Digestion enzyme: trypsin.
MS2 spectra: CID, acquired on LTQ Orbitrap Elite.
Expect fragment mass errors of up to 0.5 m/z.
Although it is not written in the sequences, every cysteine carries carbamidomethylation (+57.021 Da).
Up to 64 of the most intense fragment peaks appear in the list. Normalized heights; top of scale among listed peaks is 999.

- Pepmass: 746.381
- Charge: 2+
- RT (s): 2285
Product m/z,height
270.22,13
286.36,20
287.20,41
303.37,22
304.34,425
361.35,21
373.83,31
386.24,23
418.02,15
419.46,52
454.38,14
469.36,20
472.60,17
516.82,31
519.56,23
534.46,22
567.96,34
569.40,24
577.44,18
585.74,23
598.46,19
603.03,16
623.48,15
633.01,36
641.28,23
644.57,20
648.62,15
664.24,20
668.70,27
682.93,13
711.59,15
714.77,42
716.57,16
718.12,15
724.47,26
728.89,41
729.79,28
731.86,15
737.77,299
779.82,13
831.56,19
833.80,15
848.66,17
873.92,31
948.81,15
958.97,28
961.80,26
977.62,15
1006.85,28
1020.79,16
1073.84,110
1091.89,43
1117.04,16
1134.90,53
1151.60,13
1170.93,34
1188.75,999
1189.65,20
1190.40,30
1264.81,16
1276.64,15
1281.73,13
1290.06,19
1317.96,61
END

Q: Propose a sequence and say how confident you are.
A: GVAINFVTRDDER (firm)

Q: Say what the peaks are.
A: b11 at 1188.75; y2 at 304.34; precursor-H2O^2 at 737.77; b10 at 1073.84; y3 at 419.46; y10^2 at 633.01; b11-H2O at 1170.93; b9 at 958.97; y11^2 at 668.70; y8^2 at 519.56; y4 at 534.46; y2-H2O at 286.36; b11 M+1 at 1189.65

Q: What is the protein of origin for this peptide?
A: Eukaryotic initiation factor 4A-1 (EIF4A1, P41376), residues 376 to 388; it is shared, with other genes numbering 2.